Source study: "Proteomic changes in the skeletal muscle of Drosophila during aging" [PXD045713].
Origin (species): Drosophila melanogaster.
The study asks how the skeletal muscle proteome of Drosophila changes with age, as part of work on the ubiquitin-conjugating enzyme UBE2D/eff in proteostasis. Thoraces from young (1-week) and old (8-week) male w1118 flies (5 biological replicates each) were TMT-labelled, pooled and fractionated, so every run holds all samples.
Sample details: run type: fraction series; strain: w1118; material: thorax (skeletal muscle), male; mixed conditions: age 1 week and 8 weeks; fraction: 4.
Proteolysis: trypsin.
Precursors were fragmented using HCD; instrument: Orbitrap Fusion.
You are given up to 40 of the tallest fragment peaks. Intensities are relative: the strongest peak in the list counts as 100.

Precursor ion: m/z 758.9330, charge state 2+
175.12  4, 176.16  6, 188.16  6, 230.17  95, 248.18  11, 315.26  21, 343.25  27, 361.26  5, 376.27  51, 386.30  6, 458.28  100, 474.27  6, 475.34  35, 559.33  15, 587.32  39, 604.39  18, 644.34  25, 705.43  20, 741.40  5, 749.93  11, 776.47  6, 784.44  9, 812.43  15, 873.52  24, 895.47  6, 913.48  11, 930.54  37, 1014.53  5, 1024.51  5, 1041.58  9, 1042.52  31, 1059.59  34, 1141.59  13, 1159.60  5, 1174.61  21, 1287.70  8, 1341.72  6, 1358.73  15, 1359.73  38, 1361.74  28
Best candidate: [TMT6plex]-LDEGPATEVK[TMT6plex]
Posterior probability: 99%
Explained intensity: 83%; Bonds covered: 9 of 9; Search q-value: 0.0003; Species: Drosophila melanogaster
Fragment matches:
175.12  4 ?, 176.16  6 ?, 188.16  6 ?, 230.17  95 tag ion, 248.18  11 ?, 315.26  21 a1+, 343.25  27 b1+, 361.26  5 ?, 376.27  51 y1+, 386.30  6 ?, 458.28  100 b2+, 474.27  6 ?, 475.34  35 y2+, 559.33  15 a3+, 587.32  39 b3+, 604.39  18 y3+, 644.34  25 b4+, 705.43  20 y4+, 741.40  5 b5+, 749.93  11 p-H2O++, 776.47  6 y5+, 784.44  9 a6+, 812.43  15 b6+, 873.52  24 y6+, 895.47  6 b7-H2O+, 913.48  11 b7+, 930.54  37 y7+, 1014.53  5 a8+, 1024.51  5 b8-H2O+, 1041.58  9 y8-H2O+, 1042.52  31 b8+, 1059.59  34 y8+, 1141.59  13 b9+, 1159.60  5 ?, 1174.61  21 y9+, 1287.70  8 ?, 1341.72  6 ?, 1358.73  15 ?, 1359.73  38 ?, 1361.74  28 ?